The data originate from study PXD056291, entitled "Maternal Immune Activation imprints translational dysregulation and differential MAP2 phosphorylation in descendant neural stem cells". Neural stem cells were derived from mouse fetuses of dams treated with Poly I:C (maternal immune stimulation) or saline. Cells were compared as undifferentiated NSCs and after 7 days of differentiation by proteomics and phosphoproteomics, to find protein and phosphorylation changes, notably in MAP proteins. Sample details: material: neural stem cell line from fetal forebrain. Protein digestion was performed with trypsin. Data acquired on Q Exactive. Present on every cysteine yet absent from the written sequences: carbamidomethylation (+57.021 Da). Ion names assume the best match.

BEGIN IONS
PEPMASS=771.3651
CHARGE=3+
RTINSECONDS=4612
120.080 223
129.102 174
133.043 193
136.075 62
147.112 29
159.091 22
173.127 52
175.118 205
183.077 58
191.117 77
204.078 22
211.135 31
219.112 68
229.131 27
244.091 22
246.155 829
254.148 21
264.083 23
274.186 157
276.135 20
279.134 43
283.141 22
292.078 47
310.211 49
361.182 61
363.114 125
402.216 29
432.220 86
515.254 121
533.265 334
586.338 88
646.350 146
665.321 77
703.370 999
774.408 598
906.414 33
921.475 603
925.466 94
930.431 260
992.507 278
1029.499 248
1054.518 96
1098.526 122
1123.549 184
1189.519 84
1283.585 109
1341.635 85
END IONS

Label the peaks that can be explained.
{"imm. F": 120.08, "imm. C(cam)": 133.04, "y1": 175.12, "internal AF-28": 191.12, "internal AF": 219.11, "y2-17": 229.13, "y2": 246.16, "internal CM-28": 264.08, "internal FAG": 276.14, "internal CM": 292.08, "y3": 361.18, "internal CMA": 363.11, "b3": 402.22, "y4": 432.22, "b9^2+": 515.25, "y5": 533.27, "b5": 586.34, "y6": 646.35, "y7": 703.37, "y8": 774.41, "y9": 921.48, "b8": 930.43, "y10": 992.51, "b9": 1029.50, "y11": 1123.55, "b10": 1189.52, "y12": 1283.59}

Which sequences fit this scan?
KICALDDNVCMAFAGLTADAR
Conf.: very strong, 99%

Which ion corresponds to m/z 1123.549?
That's y11 at m/z 1123.549, in other words the last 11 residues (MAFAGLTADAR), charge 1+.